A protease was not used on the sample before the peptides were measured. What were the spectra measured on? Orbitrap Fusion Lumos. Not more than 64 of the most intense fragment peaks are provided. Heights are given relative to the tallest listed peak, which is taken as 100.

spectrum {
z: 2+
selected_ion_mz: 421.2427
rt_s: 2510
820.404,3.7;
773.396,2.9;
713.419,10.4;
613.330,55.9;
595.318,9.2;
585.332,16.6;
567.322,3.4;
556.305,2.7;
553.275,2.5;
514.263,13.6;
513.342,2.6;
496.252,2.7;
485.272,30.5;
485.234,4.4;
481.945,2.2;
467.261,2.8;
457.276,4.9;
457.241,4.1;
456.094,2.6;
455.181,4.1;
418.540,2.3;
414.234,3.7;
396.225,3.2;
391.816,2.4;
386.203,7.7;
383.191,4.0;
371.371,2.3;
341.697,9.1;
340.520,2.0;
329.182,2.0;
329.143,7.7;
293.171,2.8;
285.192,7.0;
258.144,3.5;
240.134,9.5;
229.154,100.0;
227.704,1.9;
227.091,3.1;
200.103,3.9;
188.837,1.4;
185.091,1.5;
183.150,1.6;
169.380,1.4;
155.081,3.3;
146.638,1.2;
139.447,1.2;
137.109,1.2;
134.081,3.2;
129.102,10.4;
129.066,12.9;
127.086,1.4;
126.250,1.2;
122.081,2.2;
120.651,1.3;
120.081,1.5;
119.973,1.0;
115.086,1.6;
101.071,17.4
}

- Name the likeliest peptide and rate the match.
  GAAEKGVPL
Confidence: 99%
Other candidates: -

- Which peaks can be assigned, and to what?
  101.071 -> a2+ | 129.066 -> b2+ | 200.103 -> b3+ | 229.154 -> y2+ | 240.134 -> internal-EK-H2O | 258.144 -> internal-EK | 285.192 -> internal-KGV | 329.143 -> b4+ | 329.182 -> internal-AEK | 386.203 -> internal-AEKG | 414.234 -> internal-EKGV | 457.241 -> b5+ | 496.252 -> b6-H2O+ | 513.342 -> y5+ | 514.263 -> b6+ | 585.332 -> a7+ | 595.318 -> b7-H2O+ | 613.330 -> b7+ | 713.419 -> y7+

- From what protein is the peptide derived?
  Beta-enolase (ENO3, P13929), residues 122 to 130.

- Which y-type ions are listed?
  y2, y5 and y7.